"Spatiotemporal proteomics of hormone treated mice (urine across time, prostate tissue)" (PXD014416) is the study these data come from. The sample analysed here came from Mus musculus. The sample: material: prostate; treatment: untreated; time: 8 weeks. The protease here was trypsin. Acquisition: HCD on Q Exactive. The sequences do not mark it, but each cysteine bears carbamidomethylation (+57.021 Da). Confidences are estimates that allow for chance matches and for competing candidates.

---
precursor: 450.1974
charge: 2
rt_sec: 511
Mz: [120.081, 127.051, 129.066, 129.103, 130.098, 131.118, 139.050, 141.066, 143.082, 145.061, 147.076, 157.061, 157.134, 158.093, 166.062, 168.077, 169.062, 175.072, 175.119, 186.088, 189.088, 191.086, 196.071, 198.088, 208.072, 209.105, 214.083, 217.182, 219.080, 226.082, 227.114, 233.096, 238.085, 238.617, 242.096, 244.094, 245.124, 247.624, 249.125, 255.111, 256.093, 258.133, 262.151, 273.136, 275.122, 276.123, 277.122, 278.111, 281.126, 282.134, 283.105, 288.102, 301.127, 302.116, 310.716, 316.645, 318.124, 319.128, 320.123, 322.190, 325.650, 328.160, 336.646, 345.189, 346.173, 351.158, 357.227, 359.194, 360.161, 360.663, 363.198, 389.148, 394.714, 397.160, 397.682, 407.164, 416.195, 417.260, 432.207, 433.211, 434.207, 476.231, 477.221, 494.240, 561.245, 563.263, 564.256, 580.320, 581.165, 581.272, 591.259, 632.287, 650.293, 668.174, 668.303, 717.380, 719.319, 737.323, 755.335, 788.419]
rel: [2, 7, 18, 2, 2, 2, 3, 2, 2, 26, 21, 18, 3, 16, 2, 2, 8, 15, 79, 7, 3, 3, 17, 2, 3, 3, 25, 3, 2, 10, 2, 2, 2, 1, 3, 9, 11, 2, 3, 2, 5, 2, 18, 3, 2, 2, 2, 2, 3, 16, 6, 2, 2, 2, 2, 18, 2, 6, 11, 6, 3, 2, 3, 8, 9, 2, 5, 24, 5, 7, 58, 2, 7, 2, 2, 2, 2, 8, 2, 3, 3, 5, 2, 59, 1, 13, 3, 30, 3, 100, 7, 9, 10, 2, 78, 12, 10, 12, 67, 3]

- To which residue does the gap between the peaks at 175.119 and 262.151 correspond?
  A difference of 87.032 is observed; it matches serine (S), residue mass 87.032.

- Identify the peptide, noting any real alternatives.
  {"GSSSSMTSR": "secure"}

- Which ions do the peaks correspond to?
  m/z 127.051: b2-H2O
m/z 145.061: b2
m/z 147.076: internal-SS-CO
m/z 157.061: internal-SS-H2O
m/z 158.093: y1-NH3
m/z 175.072: internal-SS
m/z 175.119: y1
m/z 189.088: internal-TS
m/z 191.086: internal-SM-CO
m/z 214.083: b3-H2O
m/z 219.080: internal-SM
m/z 233.096: internal-MT
m/z 238.617: y4-H2O++
m/z 245.124: y2-NH3
m/z 247.624: y4++
m/z 262.151: y2
m/z 282.134: y5-H2O++
m/z 319.128: b4
m/z 325.650: y6-H2O++
m/z 345.189: y3-H2O
m/z 346.173: y3-NH3
m/z 363.198: y3
m/z 476.231: y4-H2O
m/z 494.240: y4
m/z 563.263: y5-H2O
m/z 581.272: y5
m/z 650.293: y6-H2O
m/z 668.303: y6
m/z 737.323: y7-H2O
m/z 755.335: y7

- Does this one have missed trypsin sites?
  No site was missed.

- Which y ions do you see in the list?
  y1, y2, y3, y4, y5, y6 and y7.